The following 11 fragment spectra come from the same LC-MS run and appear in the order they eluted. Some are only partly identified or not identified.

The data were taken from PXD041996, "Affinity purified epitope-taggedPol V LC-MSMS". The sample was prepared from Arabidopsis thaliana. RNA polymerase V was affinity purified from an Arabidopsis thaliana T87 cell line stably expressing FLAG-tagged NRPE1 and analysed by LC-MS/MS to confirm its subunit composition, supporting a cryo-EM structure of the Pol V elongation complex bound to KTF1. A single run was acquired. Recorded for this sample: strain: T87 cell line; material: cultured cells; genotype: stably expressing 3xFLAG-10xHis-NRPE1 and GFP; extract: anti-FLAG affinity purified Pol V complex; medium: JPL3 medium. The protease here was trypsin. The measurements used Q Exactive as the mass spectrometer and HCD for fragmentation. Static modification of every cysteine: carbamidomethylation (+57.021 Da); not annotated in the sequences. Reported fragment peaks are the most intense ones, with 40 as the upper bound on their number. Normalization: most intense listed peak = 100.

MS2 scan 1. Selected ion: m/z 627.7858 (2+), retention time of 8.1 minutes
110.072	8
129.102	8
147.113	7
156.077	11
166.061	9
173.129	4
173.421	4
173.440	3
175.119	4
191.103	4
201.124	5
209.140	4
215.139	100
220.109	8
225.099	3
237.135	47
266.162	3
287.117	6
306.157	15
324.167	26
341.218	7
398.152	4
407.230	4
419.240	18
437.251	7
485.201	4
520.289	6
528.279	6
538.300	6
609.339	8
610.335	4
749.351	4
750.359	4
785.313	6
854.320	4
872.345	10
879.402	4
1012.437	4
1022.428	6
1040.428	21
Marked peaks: y2 +PV = 215.139 | b2 +KH = 266.162 | b7 = 785.313 | b8 +S = 872.345 | b9^2 +P = 485.201 | b10 +A = 1040.428 | b8-H2O = 854.320 | b10-H2O = 1022.428 | a10 = 1012.437 | imm. H = 110.072
Best match: KHDDSSDSPAPV
P(correct): 85%

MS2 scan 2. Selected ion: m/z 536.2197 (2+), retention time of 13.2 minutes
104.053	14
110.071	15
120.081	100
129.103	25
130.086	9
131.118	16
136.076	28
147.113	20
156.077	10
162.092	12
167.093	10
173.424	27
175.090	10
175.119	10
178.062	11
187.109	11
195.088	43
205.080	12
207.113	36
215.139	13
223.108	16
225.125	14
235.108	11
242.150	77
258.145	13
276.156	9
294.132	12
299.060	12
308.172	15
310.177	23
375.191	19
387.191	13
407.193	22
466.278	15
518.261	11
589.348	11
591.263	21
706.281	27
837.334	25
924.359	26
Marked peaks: y1 +K = 147.113 | y2 +E = 276.156 | y5 +ADE = 591.263 | y6 +D = 706.281 | y7 +M = 837.334 | y8 +S = 924.359 | b2 +FS = 235.108 | y1-H2O = 129.103 | y1-NH3 = 130.086 | y2-H2O = 258.145 | y3-H2O = 387.191 | a2 = 207.113 | imm. M = 104.053 | imm. F = 120.081
Best match: FSMDADEEK
P(correct): 99%

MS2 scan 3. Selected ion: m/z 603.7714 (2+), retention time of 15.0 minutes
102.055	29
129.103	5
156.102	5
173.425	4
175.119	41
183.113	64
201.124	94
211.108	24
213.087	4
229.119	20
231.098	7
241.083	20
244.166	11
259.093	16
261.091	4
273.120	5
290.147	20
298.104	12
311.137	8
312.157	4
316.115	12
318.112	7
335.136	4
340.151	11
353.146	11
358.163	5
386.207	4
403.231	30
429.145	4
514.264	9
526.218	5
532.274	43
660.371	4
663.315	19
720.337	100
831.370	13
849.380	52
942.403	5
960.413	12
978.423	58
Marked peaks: y1 +R = 175.119 | y2 +D = 290.147 | y3 +I = 403.231 | y4 +E = 532.274 | y5 +M = 663.315 | y6 +G = 720.337 | y7 +E = 849.380 | y8 +E = 978.423 | b2 +EV = 229.119 | b3 +E = 358.163 | y2-NH3 = 273.120 | y3-NH3 = 386.207 | y4-H2O = 514.264 | y7-H2O = 831.370 | y8-H2O = 960.413 | b2-H2O = 211.108 | b3-H2O = 340.151 | b5-H2O = 526.218 | a1 = 102.055 | a2 = 201.124 | internal EE-CO = 231.098 | internal EE-H2O = 241.083 | internal EE = 259.093 | internal ME = 261.091 | internal EEG-H2O = 298.104 | internal EEG = 316.115 | internal EGM = 318.112
Best match: EVEEGMEIDR
P(correct): 99%

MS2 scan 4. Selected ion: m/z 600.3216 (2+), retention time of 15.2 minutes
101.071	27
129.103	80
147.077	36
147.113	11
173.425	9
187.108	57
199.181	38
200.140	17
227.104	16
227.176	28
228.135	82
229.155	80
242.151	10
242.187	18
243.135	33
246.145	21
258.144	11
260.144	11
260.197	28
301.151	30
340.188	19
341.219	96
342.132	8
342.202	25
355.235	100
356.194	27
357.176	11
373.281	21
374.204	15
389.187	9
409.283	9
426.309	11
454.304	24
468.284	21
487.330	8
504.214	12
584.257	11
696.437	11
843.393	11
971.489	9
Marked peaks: y2 +PI = 229.155 | y6 = 696.437 | b2 +MK = 260.144 | b3 +E = 389.187 | b4 +D = 504.214 | b7 +PEL = 843.393 | b8 +K = 971.489
Best match: MKEDPELKPI
P(correct): 65%

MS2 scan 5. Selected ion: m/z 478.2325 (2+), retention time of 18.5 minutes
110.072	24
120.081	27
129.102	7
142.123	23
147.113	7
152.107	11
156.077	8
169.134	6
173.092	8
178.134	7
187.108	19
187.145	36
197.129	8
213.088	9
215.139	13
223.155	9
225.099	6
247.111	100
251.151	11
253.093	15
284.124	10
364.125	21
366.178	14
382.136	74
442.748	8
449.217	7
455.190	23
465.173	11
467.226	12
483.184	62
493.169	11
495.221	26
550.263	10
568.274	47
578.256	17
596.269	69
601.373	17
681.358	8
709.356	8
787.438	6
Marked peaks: y2 +PM = 247.111 | b2 +LT = 215.139 | b5 +EDH = 596.269 | b6 +I = 709.356 | b2-H2O = 197.129 | b5-H2O = 578.256 | a2 = 187.145 | a5 = 568.274 | a6 = 681.358 | internal EDH-H2O = 364.125 | internal DHI = 366.178 | internal EDH = 382.136 | internal TEDH = 483.184 | internal EDHI = 495.221 | imm. H = 110.072
Best match: LTEDHIPM
P(correct): 35%

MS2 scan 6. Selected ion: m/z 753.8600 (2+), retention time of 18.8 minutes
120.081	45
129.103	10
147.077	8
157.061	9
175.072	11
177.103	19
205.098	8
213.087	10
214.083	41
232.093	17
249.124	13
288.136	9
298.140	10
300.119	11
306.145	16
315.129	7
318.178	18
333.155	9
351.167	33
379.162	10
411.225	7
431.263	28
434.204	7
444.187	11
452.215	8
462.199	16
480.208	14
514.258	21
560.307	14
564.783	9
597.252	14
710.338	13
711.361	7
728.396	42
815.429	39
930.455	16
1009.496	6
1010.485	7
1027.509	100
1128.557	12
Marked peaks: y3 +GNK = 318.178 | y4 +L = 431.263 | y5 +E = 560.307 | y7 +PA = 728.396 | y8 +S = 815.429 | y9 +D = 930.455 | y10 +P = 1027.509 | y10^2 = 514.258 | y11 +T = 1128.557 | y11^2 = 564.783 | y14^2 +SGF = 710.338 | b2 +SS = 175.072 | b3 +G = 232.093 | b4 +F = 379.162 | b5 +T = 480.208 | y1-H2O = 129.103 | y10-H2O = 1009.496 | y10-NH3 = 1010.485 | b2-H2O = 157.061 | b3-H2O = 214.083 | b5-H2O = 462.199 | a2 = 147.077 | a4 = 351.167 | a5 = 452.215 | internal GF-CO = 177.103 | internal GF = 205.098 | internal PD = 213.087 | internal FT = 249.124 | internal GFT-H2O = 288.136 | internal PAE = 298.140 | internal PDS = 300.119 | internal GFT = 306.145 | internal PAEL = 411.225 | internal PDSPAE = 597.252 | imm. F = 120.081
Best match: SSGFTPDSPAELGNK
P(correct): 99%

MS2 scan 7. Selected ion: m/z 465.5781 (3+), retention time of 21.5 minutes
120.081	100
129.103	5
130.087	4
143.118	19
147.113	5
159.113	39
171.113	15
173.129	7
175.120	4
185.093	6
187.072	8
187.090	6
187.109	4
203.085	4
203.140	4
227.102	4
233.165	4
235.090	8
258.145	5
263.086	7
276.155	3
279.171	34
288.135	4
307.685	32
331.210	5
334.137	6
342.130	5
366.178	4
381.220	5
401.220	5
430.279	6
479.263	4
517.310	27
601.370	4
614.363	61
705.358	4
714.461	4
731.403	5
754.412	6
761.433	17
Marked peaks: y1 +K = 147.113 | y2 +E = 276.155 | y6 = 754.412 | b2 +SV = 187.109 | y1-H2O = 129.103 | y1-NH3 = 130.087 | y2-H2O = 258.145 | a2 = 159.113
Best match: SVDPEIHDLIEK
P(correct): 75%

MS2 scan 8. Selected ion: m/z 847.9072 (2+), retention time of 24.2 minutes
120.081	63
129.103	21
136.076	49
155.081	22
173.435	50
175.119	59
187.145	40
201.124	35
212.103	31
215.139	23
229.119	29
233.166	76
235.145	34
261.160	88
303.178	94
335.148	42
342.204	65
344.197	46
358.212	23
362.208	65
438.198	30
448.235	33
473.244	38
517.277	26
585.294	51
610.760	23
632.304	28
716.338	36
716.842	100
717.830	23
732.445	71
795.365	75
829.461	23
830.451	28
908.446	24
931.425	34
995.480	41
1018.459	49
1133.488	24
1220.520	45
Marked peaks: y1 +R = 175.119 | y2 +C = 335.148 | y3 +I = 448.235 | y4 +H = 585.294 | y5 +M = 716.338 | y7 +SQ = 931.425 | y8 +S = 1018.459 | y9 +D = 1133.488 | y10 +S = 1220.520 | y10^2 = 610.760 | y12^2 +TL = 717.830 | b2 +LF = 261.160 | b3 +T = 362.208 | b3-H2O = 344.197 | a2 = 233.166 | internal TL-CO = 187.145 | internal LS = 201.124 | internal TL = 215.139 | imm. F = 120.081
Best match: LFTLSDSSQMHICR
P(correct): 99%

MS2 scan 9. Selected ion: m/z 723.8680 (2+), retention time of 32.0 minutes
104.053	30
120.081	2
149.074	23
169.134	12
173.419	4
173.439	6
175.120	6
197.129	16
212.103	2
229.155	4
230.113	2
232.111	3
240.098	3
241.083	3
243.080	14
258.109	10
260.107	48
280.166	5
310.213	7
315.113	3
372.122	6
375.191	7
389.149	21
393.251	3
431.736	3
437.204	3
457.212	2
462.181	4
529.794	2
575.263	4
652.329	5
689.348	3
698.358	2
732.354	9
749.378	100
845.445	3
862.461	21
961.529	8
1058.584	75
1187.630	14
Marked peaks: y1 +R = 175.120 | y5 = 652.329 | y6 +P = 749.378 | y6^2 = 375.191 | y7 +L = 862.461 | y7^2 = 431.736 | y8 +V = 961.529 | y9 +P = 1058.584 | y9^2 = 529.794 | y10 +E = 1187.630 | b2 +MQ = 260.107 | b3 +E = 389.149 | b6 +PVL = 698.358 | y6-NH3 = 732.354 | y7-NH3 = 845.445 | b2-NH3 = 243.080 | b3-NH3 = 372.122 | a2 = 232.111 | internal PV-CO = 169.134 | internal PV = 197.129 | internal QE-CO = 230.113 | internal QE-H2O = 240.098 | internal QE = 258.109 | internal PVL = 310.213 | internal PGC = 315.113 | internal PGCF = 462.181 | internal PGCFL = 575.263 | imm. M = 104.053 | imm. F = 120.081
Best match: MQEPVLPGCFLR
P(correct): 99%

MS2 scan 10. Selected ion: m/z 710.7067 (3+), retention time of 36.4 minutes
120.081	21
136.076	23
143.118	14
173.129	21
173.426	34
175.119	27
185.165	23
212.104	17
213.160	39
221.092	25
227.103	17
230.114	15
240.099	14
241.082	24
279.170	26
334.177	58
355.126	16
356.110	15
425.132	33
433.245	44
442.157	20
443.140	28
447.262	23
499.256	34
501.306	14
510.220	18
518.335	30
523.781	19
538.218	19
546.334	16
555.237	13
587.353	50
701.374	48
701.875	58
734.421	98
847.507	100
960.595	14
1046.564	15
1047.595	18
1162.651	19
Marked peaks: y10 = 1046.564 | y10^2 = 523.781 | a2 = 173.129
Best match: SLGIGDTTEPIPEVITSAMAK
P(correct): 30%

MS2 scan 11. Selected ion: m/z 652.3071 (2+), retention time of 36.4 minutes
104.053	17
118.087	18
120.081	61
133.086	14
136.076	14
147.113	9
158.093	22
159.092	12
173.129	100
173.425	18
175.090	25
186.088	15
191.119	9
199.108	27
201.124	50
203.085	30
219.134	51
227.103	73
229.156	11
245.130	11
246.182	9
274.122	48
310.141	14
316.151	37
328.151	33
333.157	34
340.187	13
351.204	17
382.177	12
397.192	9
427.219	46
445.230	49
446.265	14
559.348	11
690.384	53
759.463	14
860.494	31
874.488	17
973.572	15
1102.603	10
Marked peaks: y1 +V = 118.087 | y2 +T = 219.134 | y4 +PE = 445.230 | b2 +MA = 203.085 | b3 +A = 274.122 | y2-H2O = 201.124 | y4-H2O = 427.219 | a2 = 175.090 | internal PET-H2O = 310.141 | internal PET = 328.151 | internal AFY = 382.177 | imm. M = 104.053 | imm. F = 120.081 | imm. Y = 136.076
Best match: MAAFYAGFPETV
P(correct): 85%